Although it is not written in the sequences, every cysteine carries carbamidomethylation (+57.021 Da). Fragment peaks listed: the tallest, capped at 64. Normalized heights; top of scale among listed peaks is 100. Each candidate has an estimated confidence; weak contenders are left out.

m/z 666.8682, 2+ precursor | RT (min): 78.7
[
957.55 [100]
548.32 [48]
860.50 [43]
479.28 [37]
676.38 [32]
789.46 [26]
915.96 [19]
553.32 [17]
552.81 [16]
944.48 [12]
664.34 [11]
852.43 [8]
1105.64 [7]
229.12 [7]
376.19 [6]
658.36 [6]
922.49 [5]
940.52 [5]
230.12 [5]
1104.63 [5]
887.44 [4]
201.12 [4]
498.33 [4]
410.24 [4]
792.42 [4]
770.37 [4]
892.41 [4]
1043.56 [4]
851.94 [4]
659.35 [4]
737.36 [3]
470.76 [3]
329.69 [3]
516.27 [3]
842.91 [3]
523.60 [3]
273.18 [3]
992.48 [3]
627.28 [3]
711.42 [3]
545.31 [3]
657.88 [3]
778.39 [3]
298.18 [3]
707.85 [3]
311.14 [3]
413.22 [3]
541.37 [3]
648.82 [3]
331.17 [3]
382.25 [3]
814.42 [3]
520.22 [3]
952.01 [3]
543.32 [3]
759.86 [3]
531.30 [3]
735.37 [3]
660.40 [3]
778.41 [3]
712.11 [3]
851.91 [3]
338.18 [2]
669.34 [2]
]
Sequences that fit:
#1 DIFPALQPIYR	99%
Elemental formula: C64H97N15O16; Theoretical neutral mass: 1331.7238 Da; Precursor error: -1.4 ppm; Explained intensity: 67%; Cleavages seen: 7 of 10; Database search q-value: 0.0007
Peak identities:
ion	m/z
a(2)	201.12
b(2)	229.12
y(2)	338.18
b(3)	376.19
internal PALQ	410.24
y(8)-NH3^2	470.76
y(8)^2	479.28
y(4)-NH3	531.30
y(4)	548.32
y(9)^2	552.81
y(9)^2 isotope	553.32
parent-NH3^2	658.36
y(5)-NH3	659.35
y(5)	676.38
y(6)	789.46
y(7)	860.50
y(8)-NH3	940.52
y(8)	957.55
y(9)	1104.63

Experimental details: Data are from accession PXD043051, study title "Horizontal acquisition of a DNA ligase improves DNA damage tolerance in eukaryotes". This sample is of Adineta vaga origin. Recorded for this sample: material: whole animal soluble protein extract. Digest: trypsin. The experiment used timsTOF Pro as its mass spectrometer.